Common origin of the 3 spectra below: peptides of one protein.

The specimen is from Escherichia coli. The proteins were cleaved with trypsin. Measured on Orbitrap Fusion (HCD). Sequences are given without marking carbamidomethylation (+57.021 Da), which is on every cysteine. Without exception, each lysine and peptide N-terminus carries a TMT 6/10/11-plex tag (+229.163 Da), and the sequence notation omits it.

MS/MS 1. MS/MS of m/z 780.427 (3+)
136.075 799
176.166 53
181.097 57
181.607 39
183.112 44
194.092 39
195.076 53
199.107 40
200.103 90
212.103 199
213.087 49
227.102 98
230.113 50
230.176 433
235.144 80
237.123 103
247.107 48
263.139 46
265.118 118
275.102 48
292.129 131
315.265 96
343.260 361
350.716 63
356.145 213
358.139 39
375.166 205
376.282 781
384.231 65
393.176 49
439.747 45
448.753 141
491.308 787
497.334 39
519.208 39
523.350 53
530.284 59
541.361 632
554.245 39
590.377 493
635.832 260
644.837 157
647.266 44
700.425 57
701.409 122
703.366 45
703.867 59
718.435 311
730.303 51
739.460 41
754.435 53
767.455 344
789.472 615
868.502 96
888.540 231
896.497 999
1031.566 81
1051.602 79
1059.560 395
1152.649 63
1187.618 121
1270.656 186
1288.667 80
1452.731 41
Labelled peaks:
m/z 376.282: y1 +K
m/z 491.308: y2 +D
m/z 590.377: y3 +V
m/z 718.435: y4 +Q
m/z 789.472: y5 +A
m/z 888.540: y6 +V
m/z 1051.602: y7 +Y
m/z 1152.649: y8 +T
m/z 343.260: b1 +L
m/z 541.361: b3 +PT
m/z 767.455: b5 +PE
m/z 896.497: b6 +E
m/z 1059.560: b7 +Y
m/z 1187.618: b8 +Q
m/z 1288.667: b9 +T
m/z 700.425: y4-H2O
m/z 701.409: y4-NH3
m/z 350.716: y4-H2O++
m/z 523.350: b3-H2O
m/z 1270.656: b9-H2O
m/z 315.265: a1
m/z 739.460: a5
m/z 868.502: a6
m/z 1031.566: a7
m/z 181.097: int. PT-H2O
m/z 199.107: int. PT
m/z 200.103: int. AQ
m/z 212.103: int. QT-H2O
m/z 227.102: int. PE
m/z 230.113: int. QT
m/z 235.144: int. YV-CO
m/z 237.123: int. TY-CO
m/z 247.107: int. TY-H2O
m/z 263.139: int. YV
m/z 265.118: int. TY
m/z 292.129: int. YQ
m/z 356.145: int. PEE
m/z 375.166: int. YQT-H2O
m/z 393.176: int. YQT
m/z 519.208: int. PEEY
m/z 554.245: int. PTPEE
m/z 136.075: imm(Y)
Matches:
1) LPTPEEYQTYVAQVDK (99%)

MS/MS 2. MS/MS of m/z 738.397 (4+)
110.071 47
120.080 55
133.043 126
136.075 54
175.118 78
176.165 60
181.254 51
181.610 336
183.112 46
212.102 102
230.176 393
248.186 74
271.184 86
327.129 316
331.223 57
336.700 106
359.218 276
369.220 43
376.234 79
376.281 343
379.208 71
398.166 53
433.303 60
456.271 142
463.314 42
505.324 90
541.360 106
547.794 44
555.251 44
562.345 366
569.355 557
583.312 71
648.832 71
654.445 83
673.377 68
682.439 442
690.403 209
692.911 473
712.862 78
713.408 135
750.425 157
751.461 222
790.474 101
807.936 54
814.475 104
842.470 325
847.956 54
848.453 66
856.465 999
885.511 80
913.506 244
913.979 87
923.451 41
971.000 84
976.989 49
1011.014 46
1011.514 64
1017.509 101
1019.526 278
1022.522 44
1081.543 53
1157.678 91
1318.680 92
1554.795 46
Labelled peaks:
m/z 376.281: y1 +K
m/z 505.324: y2 +E
m/z 562.345: y3 +G
m/z 690.403: y4 +Q
m/z 1157.678: y9
m/z 692.911: y11++ +AR
m/z 750.425: y12++ +D
m/z 807.936: y13++ +D
m/z 856.465: y14++ +P
m/z 913.979: y15++ +D
m/z 971.000: y16++ +N
m/z 1019.526: y17++ +P
m/z 359.218: b1 +E
m/z 456.271: b2 +P
m/z 569.355: b3 +I
m/z 682.439: b4 +L
m/z 842.470: b5 +C
m/z 913.506: b6 +A
m/z 1081.543: b18++
m/z 673.377: y4-NH3
m/z 336.700: y4-H2O++
m/z 847.956: y14-NH3++
m/z 1011.014: y17-NH3++
m/z 1318.680: b10-H2O
m/z 331.223: a1
m/z 541.360: a3
m/z 654.445: a4
m/z 814.475: a5
m/z 885.511: a6
m/z 212.102: int. PN
m/z 327.129: int. PND
m/z 398.166: int. APND
m/z 133.043: imm(C(cam))
m/z 848.453: y14-NH3++ isotope
m/z 1011.514: y17-NH3++ isotope
Matches:
1) EPILCAPNDPDDARPLSAVQGEK (99%)

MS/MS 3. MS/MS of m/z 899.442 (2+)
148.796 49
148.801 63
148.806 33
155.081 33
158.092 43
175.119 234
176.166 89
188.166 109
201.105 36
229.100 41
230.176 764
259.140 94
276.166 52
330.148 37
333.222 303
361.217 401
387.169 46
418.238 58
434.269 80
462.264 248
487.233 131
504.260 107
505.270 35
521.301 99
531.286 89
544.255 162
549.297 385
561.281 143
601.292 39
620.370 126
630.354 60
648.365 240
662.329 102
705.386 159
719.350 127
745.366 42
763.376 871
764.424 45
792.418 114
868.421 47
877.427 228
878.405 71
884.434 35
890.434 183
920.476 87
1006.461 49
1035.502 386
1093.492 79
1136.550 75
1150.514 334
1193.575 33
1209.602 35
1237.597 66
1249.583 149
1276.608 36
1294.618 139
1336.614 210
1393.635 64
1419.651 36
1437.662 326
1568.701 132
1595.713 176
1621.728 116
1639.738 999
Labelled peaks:
m/z 175.119: y1 +R
m/z 276.166: y2 +T
m/z 504.260: y4 +PM
m/z 561.281: y5 +G
m/z 662.329: y6 +T
m/z 763.376: y7 +T
m/z 878.405: y8 +D
m/z 1006.461: y9 +Q
m/z 1093.492: y10 +S
m/z 1150.514: y11 +G
m/z 1249.583: y12 +V
m/z 1336.614: y13 +S
m/z 1437.662: y14 +T
m/z 719.350: y14++
m/z 361.217: b1 +M
m/z 462.264: b2 +T
m/z 549.297: b3 +S
m/z 648.365: b4 +V
m/z 705.386: b5 +G
m/z 792.418: b6 +S
m/z 920.476: b7 +Q
m/z 1035.502: b8 +D
m/z 1136.550: b9 +T
m/z 1237.597: b10 +T
m/z 1294.618: b11 +G
m/z 158.092: y1-NH3
m/z 259.140: y2-NH3
m/z 487.233: y4-NH3
m/z 544.255: y5-NH3
m/z 745.366: y7-H2O
m/z 1419.651: y14-H2O
m/z 531.286: b3-H2O
m/z 630.354: b4-H2O
m/z 1276.608: b11-H2O
m/z 333.222: a1
m/z 434.269: a2
m/z 521.301: a3
m/z 764.424: a6
m/z 1209.602: a10
m/z 890.434: precursor-H2O++
m/z 155.081: int. GP
m/z 201.105: int. PM-CO
m/z 229.100: int. PM
m/z 330.148: int. PMT
m/z 387.169: int. TGPM
Matches:
1) MTSVGSQDTTGPMTR (99%)

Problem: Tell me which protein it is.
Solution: Aconitate hydratase B (acnB, P36683).

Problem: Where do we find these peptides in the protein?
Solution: MTSVGSQDTTGPMTR (408-422), EPILCAPNDPDDARPLSAVQGEK (679-701), LPTPEEYQTYVAQVDK (820-835).

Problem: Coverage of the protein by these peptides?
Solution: Together they cover 54 out of 865 residues (6%).